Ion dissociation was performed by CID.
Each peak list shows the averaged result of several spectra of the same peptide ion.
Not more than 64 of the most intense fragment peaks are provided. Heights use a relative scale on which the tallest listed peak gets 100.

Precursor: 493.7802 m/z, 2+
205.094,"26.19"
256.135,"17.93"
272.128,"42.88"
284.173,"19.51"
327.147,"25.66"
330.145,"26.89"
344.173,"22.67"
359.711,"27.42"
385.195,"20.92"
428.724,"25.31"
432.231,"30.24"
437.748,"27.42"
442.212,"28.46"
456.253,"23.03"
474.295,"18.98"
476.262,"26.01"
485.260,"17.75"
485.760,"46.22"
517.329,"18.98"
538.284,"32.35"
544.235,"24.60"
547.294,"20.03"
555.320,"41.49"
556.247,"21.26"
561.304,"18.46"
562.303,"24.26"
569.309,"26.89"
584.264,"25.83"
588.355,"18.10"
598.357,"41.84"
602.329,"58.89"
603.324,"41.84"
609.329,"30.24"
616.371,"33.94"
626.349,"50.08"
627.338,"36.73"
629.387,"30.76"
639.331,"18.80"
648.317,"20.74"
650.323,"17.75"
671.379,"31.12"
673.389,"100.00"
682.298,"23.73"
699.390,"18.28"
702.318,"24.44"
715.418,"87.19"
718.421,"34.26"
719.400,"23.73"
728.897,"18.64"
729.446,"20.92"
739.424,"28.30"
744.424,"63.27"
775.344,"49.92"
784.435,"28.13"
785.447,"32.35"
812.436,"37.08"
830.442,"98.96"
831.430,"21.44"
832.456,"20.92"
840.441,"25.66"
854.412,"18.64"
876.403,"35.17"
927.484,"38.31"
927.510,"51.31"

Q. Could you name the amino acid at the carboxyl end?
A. R (arginine).

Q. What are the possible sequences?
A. RDIAVAWR [confident, 99%]

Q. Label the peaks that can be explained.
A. y7 at 830.442, y6 at 715.418, y5 at 602.329, b6 at 626.349, a6 at 598.357, y5 isotope at 603.324, b5 at 555.320, b7 at 812.436, y3 at 432.231, b6-NH3 at 609.329, a7 at 784.435, b4 at 456.253, prec-NH3++ at 485.260

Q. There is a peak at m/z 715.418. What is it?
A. m/z 715.418 is y6: the last 6 residues (IAVAWR), charge 1+.